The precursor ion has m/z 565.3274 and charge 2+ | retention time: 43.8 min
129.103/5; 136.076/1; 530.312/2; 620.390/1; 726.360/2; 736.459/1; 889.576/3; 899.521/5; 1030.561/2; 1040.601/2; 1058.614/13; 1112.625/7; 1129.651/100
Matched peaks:
y5 620.390
y7 889.576
b8 1040.601
p 1129.651
Putative IDs:
#1 (pyro)-QEIRKVFRA	0.90
Calculated monoisotopic mass: 1128.6404 Da | Precursor mass error: -0.1 ppm | Matched intensity: 74% | Residues whose order the peaks leave open: Q1-E2, I3-R4, K5-R8

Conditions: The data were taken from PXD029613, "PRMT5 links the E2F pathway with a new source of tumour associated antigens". Sample organism: Homo sapiens. No protease step here; the peptides were measured undigested. These spectra were measured on Orbitrap Fusion Lumos.